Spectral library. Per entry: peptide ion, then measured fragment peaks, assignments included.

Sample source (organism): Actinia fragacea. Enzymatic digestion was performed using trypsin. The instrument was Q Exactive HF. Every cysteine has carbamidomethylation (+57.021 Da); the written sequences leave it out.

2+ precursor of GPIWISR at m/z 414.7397
101.071 18
102.055 10
104.053 19
110.071 26
120.081 97
127.086 63 a(2)
129.066 33
129.102 36
130.065 39
130.086 22
132.081 23
136.075 49
143.118 61
145.097 14
147.113 33
155.081 90 b(2)
157.133 24
158.092 13 y(1)-NH3
159.091 52 imm. W
169.096 11
170.059 14
171.112 23
173.091 9
173.128 17
175.118 67 y(1)
183.112 13
183.149 14
185.164 38
187.086 14
199.180 13
201.122 22
217.136 39
240.170 10 a(3)
242.149 9
245.127 12 y(2)-NH3
260.139 29
262.150 12 y(2)
268.164 16 b(3)
272.172 26
273.155 12
288.134 14
300.170 30
316.164 10
322.186 30
344.975 25
369.223 17
375.234 33 y(3)
408.225 28
408.559 12
438.243 10
441.267 16
441.769 34
485.250 26
515.302 12
561.312 100 y(4)
583.352 30
586.296 13
587.385 28
617.360 12
666.280 10
674.395 52 y(5)
683.311 16
715.438 14
854.408 9
Posterior probability: 0.98

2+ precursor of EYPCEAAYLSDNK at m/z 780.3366
102.055 12 a(1)
110.071 33
120.081 24
129.102 52 y(1)-H2O
130.086 12 y(1)-NH3
133.043 18 imm. C(cam)
136.076 48 imm. Y
141.102 11
147.112 41 y(1)
175.118 15
200.139 52
201.123 16
218.149 20
228.133 36
230.095 31
232.111 29
240.133 14
244.165 13
246.155 20
247.107 23
258.090 46
258.144 25
260.105 16
261.155 33 y(2)
265.117 73 a(2)
275.102 11 b(2)-H2O
351.200 11
374.147 17
376.181 11 y(3)
387.131 34 internal PCE
391.196 20
430.228 11
458.168 24 internal PCEA
463.212 24 y(4)
482.307 36
529.205 22 internal PCEAA
576.298 21 y(5)
625.277 13 y(11)-H2O²⁺
634.283 100 y(11)²⁺
652.355 11
673.789 12
681.401 14
692.265 12 internal PCEAAY
715.835 12
739.357 28 y(6)
752.476 86
767.434 24
810.395 13 y(7)
837.380 30
879.415 16
881.425 23 y(8)
996.506 17
1000.444 36
1007.402 16
1010.474 50 y(9)
1094.452 13
1097.557 15
1103.630 14
1168.585 25
1170.497 31 y(10)
1186.508 13
1267.563 43 y(11)
1300.571 16
1331.651 38
Posterior probability: 0.99